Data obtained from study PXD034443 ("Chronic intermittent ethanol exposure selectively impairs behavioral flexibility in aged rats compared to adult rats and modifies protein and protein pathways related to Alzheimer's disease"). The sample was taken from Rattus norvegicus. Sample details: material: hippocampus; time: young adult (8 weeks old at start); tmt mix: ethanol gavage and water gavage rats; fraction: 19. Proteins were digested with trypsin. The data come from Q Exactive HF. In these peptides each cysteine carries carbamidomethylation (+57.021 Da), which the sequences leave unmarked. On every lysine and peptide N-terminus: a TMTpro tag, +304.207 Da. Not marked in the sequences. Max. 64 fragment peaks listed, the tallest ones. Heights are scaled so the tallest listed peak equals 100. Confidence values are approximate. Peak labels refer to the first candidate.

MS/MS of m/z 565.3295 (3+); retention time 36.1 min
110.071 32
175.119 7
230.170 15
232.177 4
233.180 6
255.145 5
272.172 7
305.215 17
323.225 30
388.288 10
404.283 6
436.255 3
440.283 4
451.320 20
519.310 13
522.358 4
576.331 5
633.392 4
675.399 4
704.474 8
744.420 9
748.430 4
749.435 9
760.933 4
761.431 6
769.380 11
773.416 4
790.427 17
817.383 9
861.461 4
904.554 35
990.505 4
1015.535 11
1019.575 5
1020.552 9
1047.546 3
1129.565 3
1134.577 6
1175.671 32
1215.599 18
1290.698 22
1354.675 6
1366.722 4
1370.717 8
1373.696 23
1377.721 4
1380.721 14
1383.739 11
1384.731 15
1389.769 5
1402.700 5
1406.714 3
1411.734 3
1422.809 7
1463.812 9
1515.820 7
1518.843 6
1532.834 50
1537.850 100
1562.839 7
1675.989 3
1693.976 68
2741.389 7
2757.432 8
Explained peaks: 175.119 is y1, 272.172 is y2, 704.474 is y3, 904.554 is y5, 1019.575 is y6, 1175.671 is y8, 1290.698 is y9, 404.283 is b1, 519.310 is b2, 576.331 is b3, 675.399 is b4, 790.427 is b5, 861.461 is b6, 990.505 is b7, 1422.809 is b8, 255.145 is y2-NH3, 1693.976 is prec, 633.392 is int(AEK), 305.215 is cleaved tag
Call: VN[Deamidated]GVDAEKPR
Conf.: 0.99
Mods: deamidation on N2 | Error: +0.6 ppm | Backbone bonds with an ion: 9 of 9 | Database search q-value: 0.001 | Protein match: A-kinase anchor protein 5 (Akap5, P24587) | Residues: 606-615 | Taxon: Rattus norvegicus | Residues the ladder does not order: none